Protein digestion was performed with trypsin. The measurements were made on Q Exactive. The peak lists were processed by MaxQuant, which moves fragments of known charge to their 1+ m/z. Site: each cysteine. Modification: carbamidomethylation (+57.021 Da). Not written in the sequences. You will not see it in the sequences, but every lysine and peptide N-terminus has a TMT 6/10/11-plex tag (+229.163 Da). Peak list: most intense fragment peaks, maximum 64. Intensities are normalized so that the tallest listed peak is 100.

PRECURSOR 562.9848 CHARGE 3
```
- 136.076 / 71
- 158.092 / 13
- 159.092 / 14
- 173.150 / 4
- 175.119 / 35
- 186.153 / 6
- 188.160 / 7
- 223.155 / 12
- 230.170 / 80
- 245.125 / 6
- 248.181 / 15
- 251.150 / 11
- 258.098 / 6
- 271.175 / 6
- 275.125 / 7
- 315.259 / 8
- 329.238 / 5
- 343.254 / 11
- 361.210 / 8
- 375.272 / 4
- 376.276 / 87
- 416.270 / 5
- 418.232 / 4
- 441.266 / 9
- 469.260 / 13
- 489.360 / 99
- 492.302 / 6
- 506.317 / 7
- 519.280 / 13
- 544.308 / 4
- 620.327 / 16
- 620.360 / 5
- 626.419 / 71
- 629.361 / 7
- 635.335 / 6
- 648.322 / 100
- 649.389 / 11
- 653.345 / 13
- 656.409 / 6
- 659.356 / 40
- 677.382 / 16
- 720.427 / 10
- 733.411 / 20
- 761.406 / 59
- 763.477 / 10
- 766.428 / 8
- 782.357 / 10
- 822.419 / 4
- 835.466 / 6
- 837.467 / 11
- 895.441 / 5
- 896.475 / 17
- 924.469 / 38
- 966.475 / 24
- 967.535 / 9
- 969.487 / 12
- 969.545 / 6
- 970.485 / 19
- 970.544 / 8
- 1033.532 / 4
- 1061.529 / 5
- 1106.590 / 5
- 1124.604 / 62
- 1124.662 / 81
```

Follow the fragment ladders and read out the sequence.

The precursor ion at m/z 562.9848 carries charge 3+, so its neutral mass is 1685.933 Da.

y series | from C-terminus | start H2O + H+ (19.018):
y1 376.276: +357.258 = K(+229.16)
y2 489.360: +113.084 = L/I
y3 626.419: +137.059 = H
y4 763.477: +137.058 = H
What is left from the last y ion to MH+: 923.46 = residues not identified by this step

b series, N-terminal end first, starting from the mass of a proton (1.007):
b1 361.210: +360.203 = M with the terminal +229.16
b2 418.232: +57.022 = G
b3 519.280: +101.048 = T
b4 648.322: +129.042 = E
b5 761.406: +113.084 = L/I
b6 924.469: +163.063 = Y
b7 1061.529: +137.060 = H
Final b -> MH+ less water: 607.40 = residues not identified by this step

Sequence matched: MGTEIYHHLK (theoretical mass 1685.933 Da). Note that the steps do not separate L from I.

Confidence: firm, 99%
Fragment annotation:
* 376.276 = y1
* 489.360 = y2
* 626.419 = y3
* 763.477 = y4
* 361.210 = b1
* 418.232 = b2
* 519.280 = b3
* 648.322 = b4
* 761.406 = b5
* 924.469 = b6
* 1061.529 = b7
* 620.327 = a4
* 733.411 = a5
* 896.475 = a6
* 1033.532 = a7
* 223.155 = int. HL-CO
* 251.150 = int. HL
* 275.125 = int. HH
* 136.076 = immonium Y
* 230.170 = intact tag